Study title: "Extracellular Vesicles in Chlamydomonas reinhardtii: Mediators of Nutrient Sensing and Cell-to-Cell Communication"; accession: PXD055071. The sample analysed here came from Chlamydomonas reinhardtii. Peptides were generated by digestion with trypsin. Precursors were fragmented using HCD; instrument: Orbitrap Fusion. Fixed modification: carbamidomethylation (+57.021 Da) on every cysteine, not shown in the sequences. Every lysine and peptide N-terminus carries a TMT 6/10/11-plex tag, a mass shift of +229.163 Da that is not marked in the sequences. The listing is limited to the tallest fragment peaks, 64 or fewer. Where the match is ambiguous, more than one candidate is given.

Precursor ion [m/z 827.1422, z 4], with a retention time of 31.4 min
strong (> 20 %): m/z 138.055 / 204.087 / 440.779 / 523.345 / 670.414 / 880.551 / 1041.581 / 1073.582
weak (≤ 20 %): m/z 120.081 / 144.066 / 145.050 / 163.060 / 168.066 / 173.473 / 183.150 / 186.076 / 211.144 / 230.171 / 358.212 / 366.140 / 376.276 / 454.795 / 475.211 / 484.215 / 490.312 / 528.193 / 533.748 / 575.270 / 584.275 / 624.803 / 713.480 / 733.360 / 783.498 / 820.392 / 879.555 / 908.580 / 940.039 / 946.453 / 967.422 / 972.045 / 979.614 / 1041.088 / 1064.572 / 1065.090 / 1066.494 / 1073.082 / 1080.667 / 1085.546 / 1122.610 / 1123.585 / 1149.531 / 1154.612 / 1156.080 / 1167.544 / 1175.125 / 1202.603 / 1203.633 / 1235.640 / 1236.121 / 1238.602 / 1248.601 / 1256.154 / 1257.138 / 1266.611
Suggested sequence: ANDSM(ox)VTVPLFFK carrying about 1362 Da of N-glycan of unsettled composition
Probability: 0.90
Next best: none
Fragment assignments: [(120.081, "immonium F"), (138.055, "ox HexNAc fragment"), (144.066, "ox HexNAc fragment"), (168.066, "ox HexNAc-2H2O"), (183.150, "int. PL-CO"), (186.076, "ox HexNAc-H2O"), (204.087, "ox HexNAc"), (211.144, "int. PL"), (230.171, "cleaved tag"), (358.212, "int. PLF"), (366.140, "ox HexHexNAc"), (376.276, "y1"), (440.779, "y5 2+"), (490.312, "y6 2+"), (523.345, "y2"), (528.193, "ox Hex2HexNAc"), (670.414, "y3"), (783.498, "y4"), (880.551, "y5"), (946.453, "b7-H2O"), (972.045, "Y0 2+"), (979.614, "y6"), (1073.582, "Y1 2+"), (1080.667, "y7"), (1175.125, "Y2 2+"), (1256.154, "Y3 2+")]